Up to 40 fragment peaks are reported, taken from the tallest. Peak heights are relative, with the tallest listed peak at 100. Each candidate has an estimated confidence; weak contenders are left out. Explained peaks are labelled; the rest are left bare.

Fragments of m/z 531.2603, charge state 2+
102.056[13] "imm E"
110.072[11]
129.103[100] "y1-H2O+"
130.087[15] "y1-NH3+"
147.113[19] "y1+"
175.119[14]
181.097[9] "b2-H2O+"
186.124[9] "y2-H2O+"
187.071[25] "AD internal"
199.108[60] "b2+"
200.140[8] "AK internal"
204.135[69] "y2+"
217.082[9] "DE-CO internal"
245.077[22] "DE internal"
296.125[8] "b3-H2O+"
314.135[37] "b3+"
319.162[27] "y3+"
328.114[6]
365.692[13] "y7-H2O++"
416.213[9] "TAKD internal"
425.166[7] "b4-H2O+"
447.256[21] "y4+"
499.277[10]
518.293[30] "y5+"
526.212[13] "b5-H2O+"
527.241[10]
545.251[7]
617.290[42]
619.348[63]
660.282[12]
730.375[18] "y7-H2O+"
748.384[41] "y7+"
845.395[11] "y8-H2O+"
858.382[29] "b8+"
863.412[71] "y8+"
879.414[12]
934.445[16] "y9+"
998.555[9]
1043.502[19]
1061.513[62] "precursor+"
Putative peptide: [Formyl]-VADETAKDGK (confidence 0.85)
Calculated mass: 1060.5037 Da
Mass error: +2.2 ppm
Explained intensity: 78%
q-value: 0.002
Observed mass: 1060.506 Da
Order not shown by the fragments: E4-T5

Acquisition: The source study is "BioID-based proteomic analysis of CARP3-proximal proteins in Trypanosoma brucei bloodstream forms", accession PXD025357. The sample originates from Trypanosoma brucei. Sample conditions: material: cells; time: bloodstream form. Digestion protease: trypsin. Acquisition instrument: Q Exactive. Peaks come from MaxQuant's processed lists, in which most multiply charged fragments are given as 1+.